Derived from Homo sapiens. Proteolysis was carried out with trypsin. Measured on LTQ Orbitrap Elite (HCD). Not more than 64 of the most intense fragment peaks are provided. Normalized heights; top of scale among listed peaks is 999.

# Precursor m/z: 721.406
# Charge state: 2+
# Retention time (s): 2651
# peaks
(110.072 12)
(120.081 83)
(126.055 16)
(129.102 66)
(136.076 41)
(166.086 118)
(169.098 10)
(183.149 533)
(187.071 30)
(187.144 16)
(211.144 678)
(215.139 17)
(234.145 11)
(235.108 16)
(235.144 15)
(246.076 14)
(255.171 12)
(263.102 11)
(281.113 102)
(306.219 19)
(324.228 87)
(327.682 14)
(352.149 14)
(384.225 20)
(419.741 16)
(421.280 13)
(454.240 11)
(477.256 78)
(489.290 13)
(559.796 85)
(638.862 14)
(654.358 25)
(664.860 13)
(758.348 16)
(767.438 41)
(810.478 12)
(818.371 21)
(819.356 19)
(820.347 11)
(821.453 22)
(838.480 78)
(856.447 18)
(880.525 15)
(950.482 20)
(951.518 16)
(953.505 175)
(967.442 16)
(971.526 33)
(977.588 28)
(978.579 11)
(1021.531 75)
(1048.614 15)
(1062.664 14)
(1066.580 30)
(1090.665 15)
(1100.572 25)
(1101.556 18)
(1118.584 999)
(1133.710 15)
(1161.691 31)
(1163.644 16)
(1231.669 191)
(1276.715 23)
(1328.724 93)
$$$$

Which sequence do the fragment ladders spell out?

The precursor's neutral mass is 1440.797 Da, given m/z 721.406 and charge 2+.

y ladder (C-terminus first), start = water + proton (19.018):
y1 166.086: +147.068 = F
y2 281.113: +115.027 = D
y3 352.149: +71.036 = A
y ion 821.453: +469.304 = a gap of unknown composition
y ion 950.482: +129.029 = E
y ion 1021.531: +71.049 = A
y ion 1118.584: +97.053 = P
y ion 1231.669: +113.085 = L/I
y ion 1328.724: +97.055 = P
Interval from the last y ion to the full peptide (MH+): 113.08 = L/I

From a start of one proton (1.007), the b ions read from the N-terminal end:
b2 211.144: +210.137 = a gap consistent with L/I + P
b3 324.228: +113.084 = L/I
b4 421.280: +97.052 = P
b ion 977.588: +556.308 = a gap of unknown composition
b ion 1090.665: +113.077 = L/I
b ion 1161.691: +71.026 = A
b ion 1276.715: +115.024 = D
Mass difference, last b ion to MH+ minus H2O: 147.08 = F

Given the precursor mass, the b ion at 977.588 and the y ion at 821.453 break bonds that are 356.23 apart: a gap of unknown composition

These singly charged ions give only part of the sequence: LPLPAE[gap 356.23]LADF. L stands for leucine or isoleucine, which have the same mass.

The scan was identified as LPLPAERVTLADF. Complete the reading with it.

The gap of 356.23 is RVT, calculated 356.217.
The whole peptide comes to 1440.798 Da, against 1440.797 measured.

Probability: 0.99
Annotated peaks: y10+ = 1118.584; b2+ = 211.144; a2+ = 183.149; y11+ = 1231.669; y1+ = 166.086; y2+ = 281.113; y12+ = 1328.724; b3+ = 324.228; y10++ = 559.796; F immonium = 120.081; y9+ = 1021.531; b11+ = 1161.691; internal AD = 187.071; b9+ = 977.588; y10-H2O+ = 1100.572; internal PAERVT = 654.358; b12+ = 1276.715; y7+ = 821.453; y8+ = 950.482; b3-H2O+ = 306.219; y10-NH3+ = 1101.556; internal TL = 215.139; internal TL-CO = 187.144; a11+ = 1133.710; b10+ = 1090.665; y3+ = 352.149; a10+ = 1062.664; b12++ = 638.862; y12++ = 664.860; b4+ = 421.280; b9++ = 489.290; y2-H2O+ = 263.102; internal PAER = 454.240; internal PA = 169.098